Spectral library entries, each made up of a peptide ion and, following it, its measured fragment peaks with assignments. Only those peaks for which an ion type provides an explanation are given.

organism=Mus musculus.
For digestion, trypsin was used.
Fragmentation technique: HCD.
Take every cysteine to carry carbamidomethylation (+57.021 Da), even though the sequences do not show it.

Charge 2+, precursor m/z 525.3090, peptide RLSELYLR
mz 136.075 intens 15 [imm Y]
mz 157.108 intens 9 [y1-H2O]
mz 158.092 intens 8 [y1-NH3]
mz 175.119 intens 50 [y1]
mz 486.267 intens 17 [b4]
mz 516.795 intens 100 [precursor-NH3++]
mz 564.359 intens 11 [y4]
mz 599.353 intens 41 [b5]
mz 734.416 intens 15 [a6]
mz 745.395 intens 17 [b6-NH3]
mz 762.417 intens 48 [b6]
mz 780.429 intens 33 [y6]
mz 847.503 intens 31 [a7]
mz 875.492 intens 16 [b7]
mz 893.506 intens 38 [y7]
Probability: 99%

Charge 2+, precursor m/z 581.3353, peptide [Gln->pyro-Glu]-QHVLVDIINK
mz 129.102 intens 13 [y1-H2O]
mz 130.087 intens 6 [y1-NH3]
mz 147.112 intens 6 [y1]
mz 213.158 intens 5 [int(VL)]
mz 221.103 intens 26 [a2]
mz 244.129 intens 9 [y2-NH3]
mz 249.098 intens 100 [b2]
mz 261.156 intens 22 [y2]
mz 320.172 intens 8 [a3]
mz 328.186 intens 19 [int(LVD)]
mz 348.166 intens 57 [b3]
mz 374.238 intens 15 [y3]
mz 433.252 intens 10 [a4]
mz 441.273 intens 8 [int(LVDI)]
mz 461.252 intens 26 [b4]
mz 602.353 intens 19 [y5]
mz 675.344 intens 31 [b6]
mz 701.422 intens 17 [y6]
mz 814.502 intens 28 [y7]
mz 913.568 intens 12 [y8]
Probability: 99%